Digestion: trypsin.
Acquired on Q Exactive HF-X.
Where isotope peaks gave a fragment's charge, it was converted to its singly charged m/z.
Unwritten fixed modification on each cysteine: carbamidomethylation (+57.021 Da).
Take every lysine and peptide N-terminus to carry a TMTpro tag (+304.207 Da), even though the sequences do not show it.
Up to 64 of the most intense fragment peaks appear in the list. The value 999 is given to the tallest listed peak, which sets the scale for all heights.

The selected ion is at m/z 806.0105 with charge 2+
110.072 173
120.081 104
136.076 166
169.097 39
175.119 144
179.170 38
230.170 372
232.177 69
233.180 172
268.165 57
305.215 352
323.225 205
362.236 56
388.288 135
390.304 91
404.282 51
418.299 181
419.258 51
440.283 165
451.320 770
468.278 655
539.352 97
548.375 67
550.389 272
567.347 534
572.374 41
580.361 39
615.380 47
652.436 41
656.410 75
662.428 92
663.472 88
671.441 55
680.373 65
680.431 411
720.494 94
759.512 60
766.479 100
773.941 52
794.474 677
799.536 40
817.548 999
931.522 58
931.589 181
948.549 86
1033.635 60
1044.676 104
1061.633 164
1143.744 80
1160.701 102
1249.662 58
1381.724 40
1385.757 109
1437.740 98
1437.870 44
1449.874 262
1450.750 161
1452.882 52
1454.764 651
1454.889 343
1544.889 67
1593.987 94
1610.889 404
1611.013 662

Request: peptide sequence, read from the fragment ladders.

The precursor ion (m/z 806.0105, charge 2+) has a neutral mass of 1610.006 Da.

Reading the y ions from the C-terminus, with water plus a proton (19.018) as the start:
y1 451.320: +432.302 = K(+304.21)
y2 550.389: +99.069 = V
y3 663.472: +113.083 = L/I
y4 720.494: +57.022 = G
y5 817.548: +97.054 = P
y6 931.589: +114.041 = N
y7 1044.676: +113.087 = L/I
y8 1143.744: +99.068 = V
Difference between MH+ and the last y ion: 467.27 = Y with the terminal +304.21

b ions in order from the N-terminus, measured from a proton (1.007):
b1 468.278: +467.271 = Y with the terminal +304.21
b2 567.347: +99.069 = V
b3 680.431: +113.084 = L/I
b4 794.474: +114.043 = N
b6 948.549: +154.075 = a mass that would fit G + P
b7 1061.633: +113.084 = L/I
b8 1160.701: +99.068 = V
Step from the final b ion to the whole peptide (MH+ - H2O): 432.30 = K(+304.21)

The spectrum matches YVLNPGLVK, whose calculated mass is 1610.005 Da. The steps do not tell L from I, so the letters chosen there are not shown by the ladders.

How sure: near certain, 99%
Assignments:
- immonium Y, 136.08
- internal PGL, 268.17
- whole tag, 305.22
- a(1), 440.28
- y(1), 451.32
- b(1), 468.28
- a(2), 539.35
- y(2), 550.39
- b(2), 567.35
- y(8)++, 572.37
- a(3), 652.44
- y(3), 663.47
- b(3), 680.43
- y(4), 720.49
- a(4), 766.48
- b(4), 794.47
- y(5), 817.55
- b(6)-NH3, 931.52
- y(6), 931.59
- b(6), 948.55
- a(7), 1033.64
- y(7), 1044.68
- b(7), 1061.63
- y(8), 1143.74
- b(8), 1160.70
- p, 1611.01